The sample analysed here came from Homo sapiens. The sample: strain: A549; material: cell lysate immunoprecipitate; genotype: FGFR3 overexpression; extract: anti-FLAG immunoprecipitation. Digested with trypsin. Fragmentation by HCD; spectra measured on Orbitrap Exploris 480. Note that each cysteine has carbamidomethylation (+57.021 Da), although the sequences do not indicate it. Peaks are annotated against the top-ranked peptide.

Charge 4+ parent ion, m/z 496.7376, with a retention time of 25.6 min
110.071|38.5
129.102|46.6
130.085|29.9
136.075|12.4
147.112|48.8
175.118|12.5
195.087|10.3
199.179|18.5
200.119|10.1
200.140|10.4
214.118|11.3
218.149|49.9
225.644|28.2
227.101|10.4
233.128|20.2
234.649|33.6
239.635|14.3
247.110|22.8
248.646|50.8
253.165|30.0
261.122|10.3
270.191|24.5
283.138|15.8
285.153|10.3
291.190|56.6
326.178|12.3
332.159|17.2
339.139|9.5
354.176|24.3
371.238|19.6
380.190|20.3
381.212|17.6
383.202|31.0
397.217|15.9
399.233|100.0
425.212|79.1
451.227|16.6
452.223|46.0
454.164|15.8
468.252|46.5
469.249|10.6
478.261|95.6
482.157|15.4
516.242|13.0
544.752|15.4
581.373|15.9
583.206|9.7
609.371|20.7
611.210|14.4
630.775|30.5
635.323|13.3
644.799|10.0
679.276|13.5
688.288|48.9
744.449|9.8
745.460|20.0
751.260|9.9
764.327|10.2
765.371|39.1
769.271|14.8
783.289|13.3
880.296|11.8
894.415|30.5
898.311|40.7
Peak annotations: y1+ at 147.112 | y2+ at 218.149 | y3+ at 381.212 | y4+ at 478.261 | y4++ at 239.635 | y7+ at 765.371 | y8+ at 894.415 | y9++ at 516.242 | y10++ at 544.752 | y12++ at 630.775 | y13++ at 688.288 | b2+ at 270.191 | b3+ at 399.233 | b3++ at 200.119 | b4++ at 248.646 | b5+ at 609.371 | y1-H2O+ at 129.102 | y1-NH3+ at 130.085 | y2-H2O+ at 200.140 | b2-NH3+ at 253.165 | b12-H2O++ at 644.799 | a3+ at 371.238 | a5+ at 581.373 | internal-GH at 195.087 | internal-EP at 227.101 | internal-PY-CO at 233.128 | internal-PY at 261.122 | internal-PYA at 332.159 | internal-REP at 383.202 | immonium H at 110.071 | immonium Y at 136.075
Sequence: LREPLDGDGHESAEPYAK [0.99]
Mods: none | Molecular formula: C85H130N24O31 | Calculated mass: 1982.9334 Da | Protein match: Ribonuclease H1 (RNASEH1, O60930) | Location: 99-116 | Species: Homo sapiens | Neutral mass: 1982.921 Da